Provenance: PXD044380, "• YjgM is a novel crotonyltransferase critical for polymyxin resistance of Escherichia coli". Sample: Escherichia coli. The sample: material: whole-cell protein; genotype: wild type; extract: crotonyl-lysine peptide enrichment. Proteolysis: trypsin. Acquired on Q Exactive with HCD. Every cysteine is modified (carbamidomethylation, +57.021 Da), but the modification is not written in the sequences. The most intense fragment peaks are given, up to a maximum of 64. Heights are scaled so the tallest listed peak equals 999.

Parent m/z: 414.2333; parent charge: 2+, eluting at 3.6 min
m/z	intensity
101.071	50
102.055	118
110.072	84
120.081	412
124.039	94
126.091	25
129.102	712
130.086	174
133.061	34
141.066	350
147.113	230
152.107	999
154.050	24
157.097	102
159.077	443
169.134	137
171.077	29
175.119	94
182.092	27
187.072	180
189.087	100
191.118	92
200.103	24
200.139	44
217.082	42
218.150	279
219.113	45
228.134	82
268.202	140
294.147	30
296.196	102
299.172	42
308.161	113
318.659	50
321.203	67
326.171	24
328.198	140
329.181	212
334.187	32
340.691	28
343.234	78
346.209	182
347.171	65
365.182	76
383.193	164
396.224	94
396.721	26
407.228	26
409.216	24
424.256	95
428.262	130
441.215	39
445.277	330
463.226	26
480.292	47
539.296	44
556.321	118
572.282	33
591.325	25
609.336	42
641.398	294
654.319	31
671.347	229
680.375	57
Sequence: GEK(+68.03)VQAK (confidence 0.99)
Formula: C36H62N10O12
Calculated monoisotopic mass: 826.4549 Da
Matched intensity: 46%
Cleavages seen: 5 of 6
Protein match: Ribose import binding protein RbsB (rbsB, P02925)
Residues: 279-285
Observed mass: 826.452 Da
Residues whose order the peaks leave open: G1-E2
What each peak is: 147.113 -> y1; 218.150 -> y2; 346.209 -> y3; 445.277 -> y4; 641.398 -> y5; 321.203 -> y5(2+); 187.072 -> b2; 383.193 -> b3; 129.102 -> y1-H2O; 130.086 -> y1-NH3; 200.139 -> y2-H2O; 328.198 -> y3-H2O; 329.181 -> y3-NH3; 365.182 -> b3-H2O; 159.077 -> a2; 299.172 -> int VQA; 424.256 -> int K(+68.03)VQ; 101.071 -> immonium Q; 102.055 -> immonium E